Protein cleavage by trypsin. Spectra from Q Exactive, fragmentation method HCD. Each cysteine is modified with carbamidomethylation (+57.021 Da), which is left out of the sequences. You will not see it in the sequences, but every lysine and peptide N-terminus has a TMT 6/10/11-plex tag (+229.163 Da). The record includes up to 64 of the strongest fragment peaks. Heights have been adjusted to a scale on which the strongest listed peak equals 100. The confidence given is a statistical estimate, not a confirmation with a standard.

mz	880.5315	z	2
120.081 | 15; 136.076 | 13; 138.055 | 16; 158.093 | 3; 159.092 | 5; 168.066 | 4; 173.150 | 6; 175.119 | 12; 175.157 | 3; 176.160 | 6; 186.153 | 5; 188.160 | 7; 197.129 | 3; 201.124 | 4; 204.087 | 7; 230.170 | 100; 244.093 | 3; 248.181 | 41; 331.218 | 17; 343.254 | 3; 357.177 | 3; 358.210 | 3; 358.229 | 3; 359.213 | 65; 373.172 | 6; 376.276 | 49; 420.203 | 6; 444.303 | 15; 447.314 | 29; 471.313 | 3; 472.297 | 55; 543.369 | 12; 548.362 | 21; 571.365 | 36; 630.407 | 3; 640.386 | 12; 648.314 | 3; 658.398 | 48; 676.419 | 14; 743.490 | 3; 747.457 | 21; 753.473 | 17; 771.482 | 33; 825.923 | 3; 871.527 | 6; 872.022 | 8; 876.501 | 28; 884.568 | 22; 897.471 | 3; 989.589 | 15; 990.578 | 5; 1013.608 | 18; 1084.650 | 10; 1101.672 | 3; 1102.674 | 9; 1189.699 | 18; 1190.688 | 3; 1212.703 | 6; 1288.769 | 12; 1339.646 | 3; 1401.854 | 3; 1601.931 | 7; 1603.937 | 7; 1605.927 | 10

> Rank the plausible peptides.
EIVSLIEAQTAK [99%]

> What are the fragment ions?
201.124 = SL internal; 230.170 = whole tag; 331.218 = a1; 359.213 = b1; 376.276 = y1; 444.303 = a2; 447.314 = y2; 472.297 = b2; 543.369 = a3; 548.362 = y3; 571.365 = b3; 630.407 = a4; 640.386 = b4-H2O; 658.398 = b4; 676.419 = y4; 743.490 = a5; 747.457 = y5; 753.473 = b5-H2O; 771.482 = b5; 871.527 = parent-H2O²⁺; 872.022 = parent-NH3²⁺; 876.501 = y6; 884.568 = b6; 989.589 = y7; 1013.608 = b7; 1084.650 = b8; 1102.674 = y8; 1189.699 = y9; 1212.703 = b9; 1288.769 = y10; 1401.854 = y11

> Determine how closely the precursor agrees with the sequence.
By calculation the m/z is 880.5321, which means an error of -0.7 ppm.

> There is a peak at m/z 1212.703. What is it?
That's b9 at m/z 1212.703, in other words the first 9 residues (EIVSLIEAQ), charge 1+.

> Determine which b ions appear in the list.
b1, b2, b3, b4, b5, b6, b7, b8 and b9.